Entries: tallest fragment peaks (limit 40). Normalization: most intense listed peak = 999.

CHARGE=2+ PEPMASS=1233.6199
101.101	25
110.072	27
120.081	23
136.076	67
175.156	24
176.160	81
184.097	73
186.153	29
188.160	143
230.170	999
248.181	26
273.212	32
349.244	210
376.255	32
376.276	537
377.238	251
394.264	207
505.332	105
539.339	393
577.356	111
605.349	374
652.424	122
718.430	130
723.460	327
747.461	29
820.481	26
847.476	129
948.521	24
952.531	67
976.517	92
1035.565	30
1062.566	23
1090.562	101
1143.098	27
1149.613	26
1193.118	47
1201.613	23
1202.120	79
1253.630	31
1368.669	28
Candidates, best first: {"[TMT6plex]-FK[Succinyl]LEENYNM[Oxidation]NDALYK[TMT6plex]": 0.90}
Bonds covered: 12 of 14 | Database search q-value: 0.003 | Precursor neutral mass: 2465.225 Da | Order not shown by the fragments: N8-M9, N10-D11
Fragment annotation: 120.081: imm. F, 136.076: imm. Y, 230.170: whole tag, 349.244: a1, 376.276: y1, 377.238: b1, 539.339: y2, 577.356: a2, 605.349: b2, 652.424: y3, 718.430: b3, 723.460: y4, 820.481: y5-H2O, 847.476: b4, 948.521: a5, 952.531: y6, 976.517: b5, 1035.565: y7-CH4SO, 1062.566: a6, 1090.562: b6, 1149.613: y8-CH4SO, 1201.613: precursor-CH4SO++, 1253.630: b7

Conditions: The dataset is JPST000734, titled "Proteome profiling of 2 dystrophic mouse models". The specimen is from Mus musculus. Sample details: strain: C57BL/6 background; material: tibialis anterior muscle; health: mixed: healthy and Duchenne muscular dystrophy models; time: 80 weeks of age; multiplexed genotypes: wild type, mdx, mdx52 (3 mice each); fraction: IEF fraction 21. Digest: trypsin. Acquisition details: instrument Q Exactive, fragmentation HCD.